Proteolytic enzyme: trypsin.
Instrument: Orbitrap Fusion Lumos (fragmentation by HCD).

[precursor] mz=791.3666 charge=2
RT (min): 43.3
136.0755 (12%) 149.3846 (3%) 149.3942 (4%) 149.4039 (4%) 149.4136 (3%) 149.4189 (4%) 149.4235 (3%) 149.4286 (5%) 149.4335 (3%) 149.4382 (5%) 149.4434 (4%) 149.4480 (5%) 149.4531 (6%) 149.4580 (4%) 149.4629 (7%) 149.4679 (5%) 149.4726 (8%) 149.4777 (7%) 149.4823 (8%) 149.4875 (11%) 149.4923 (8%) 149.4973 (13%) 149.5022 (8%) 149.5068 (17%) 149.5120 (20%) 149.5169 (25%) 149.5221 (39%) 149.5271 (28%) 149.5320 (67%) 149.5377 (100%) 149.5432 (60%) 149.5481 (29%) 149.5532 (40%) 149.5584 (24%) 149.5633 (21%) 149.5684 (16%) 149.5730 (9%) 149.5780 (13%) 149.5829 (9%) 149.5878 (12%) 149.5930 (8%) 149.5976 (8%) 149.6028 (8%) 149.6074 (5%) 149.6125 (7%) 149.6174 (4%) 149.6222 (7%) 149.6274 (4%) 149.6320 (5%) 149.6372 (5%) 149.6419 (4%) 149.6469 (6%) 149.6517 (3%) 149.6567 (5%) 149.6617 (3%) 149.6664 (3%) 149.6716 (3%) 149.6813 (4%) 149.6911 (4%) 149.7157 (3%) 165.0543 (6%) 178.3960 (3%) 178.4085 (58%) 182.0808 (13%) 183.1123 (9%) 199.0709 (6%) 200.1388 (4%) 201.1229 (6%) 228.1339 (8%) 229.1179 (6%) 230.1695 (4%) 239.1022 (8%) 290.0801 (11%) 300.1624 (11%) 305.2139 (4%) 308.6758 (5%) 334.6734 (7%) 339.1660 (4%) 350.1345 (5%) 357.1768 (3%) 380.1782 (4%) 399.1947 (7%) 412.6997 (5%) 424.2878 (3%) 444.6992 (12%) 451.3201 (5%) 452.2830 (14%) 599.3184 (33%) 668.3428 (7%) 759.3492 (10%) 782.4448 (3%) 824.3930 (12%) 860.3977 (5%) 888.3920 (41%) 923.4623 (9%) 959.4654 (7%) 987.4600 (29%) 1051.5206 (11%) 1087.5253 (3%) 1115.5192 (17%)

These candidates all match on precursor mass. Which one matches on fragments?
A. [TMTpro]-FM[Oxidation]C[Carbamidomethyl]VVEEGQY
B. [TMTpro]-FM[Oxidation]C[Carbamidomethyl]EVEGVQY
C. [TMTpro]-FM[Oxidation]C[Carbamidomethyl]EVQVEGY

C, peptide [TMTpro]-FM[Oxidation]C[Carbamidomethyl]EVQVEGY.

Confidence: confident
Marked peaks: 136.0755 imm Y | 182.0808 y1 | 239.1022 y2 | 305.2139 tag ion | 350.1345 y3-H2O | 424.2878 a1 | 452.2830 b1 | 599.3184 b2 | 759.3492 b3 | 824.3930 b4-CH4SO | 860.3977 a4 | 888.3920 b4 | 923.4623 b5-CH4SO | 959.4654 a5 | 987.4600 b5 | 1051.5206 b6-CH4SO | 1087.5253 a6 | 1115.5192 b6